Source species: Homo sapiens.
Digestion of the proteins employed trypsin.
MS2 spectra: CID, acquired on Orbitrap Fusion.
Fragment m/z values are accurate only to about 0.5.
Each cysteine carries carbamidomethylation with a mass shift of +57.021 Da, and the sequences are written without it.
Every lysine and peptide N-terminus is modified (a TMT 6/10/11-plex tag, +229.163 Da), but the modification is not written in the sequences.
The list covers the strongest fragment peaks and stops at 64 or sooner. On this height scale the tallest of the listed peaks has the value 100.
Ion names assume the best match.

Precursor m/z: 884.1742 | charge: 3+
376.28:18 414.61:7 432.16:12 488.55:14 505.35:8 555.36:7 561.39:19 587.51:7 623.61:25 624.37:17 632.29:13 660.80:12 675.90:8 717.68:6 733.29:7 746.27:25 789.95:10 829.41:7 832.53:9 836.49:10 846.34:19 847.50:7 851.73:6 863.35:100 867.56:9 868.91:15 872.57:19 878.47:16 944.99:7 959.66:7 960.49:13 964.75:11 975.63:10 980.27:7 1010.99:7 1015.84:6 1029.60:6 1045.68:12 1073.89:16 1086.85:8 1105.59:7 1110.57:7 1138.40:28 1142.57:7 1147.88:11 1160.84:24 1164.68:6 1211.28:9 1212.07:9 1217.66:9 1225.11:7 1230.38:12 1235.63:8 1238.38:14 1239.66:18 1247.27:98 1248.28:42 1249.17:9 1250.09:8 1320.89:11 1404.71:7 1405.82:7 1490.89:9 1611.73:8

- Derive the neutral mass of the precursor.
  That works out to 2649.501 Da: (m/z − 1.00728) × 3.

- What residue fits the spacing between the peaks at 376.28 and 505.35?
  The gap equals 129.07 and corresponds to glutamate (E), which has a residue mass of 129.04.

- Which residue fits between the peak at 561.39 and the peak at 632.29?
  Peak-to-peak difference 70.90; matches alanine (A), residue mass 71.04.

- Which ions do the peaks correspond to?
  1138.40  b17²⁺
746.27  y9²⁺
1160.84  y17²⁺
561.39  b3
846.34  b6 or y11²⁺
376.28  y1
1073.89  b16²⁺
878.47  prec-H2O³⁺
488.55  y4²⁺
632.29  b4
960.49  b7
1045.68  y15²⁺
432.16  b2
660.80  y7²⁺
1320.89  y7
975.63  y4
1217.66  b10
1490.89  y9
505.35  y2
733.29  b5
959.66  y13²⁺
1142.57  b9-H2O
717.68  y8²⁺
1029.60  b8-H2O

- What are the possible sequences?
  TTEATLNSLGISEELKEK
Chance of being right: 99%

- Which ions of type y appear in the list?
  y1, y2, y4, y7, y8, y9, y13, y15 and y17.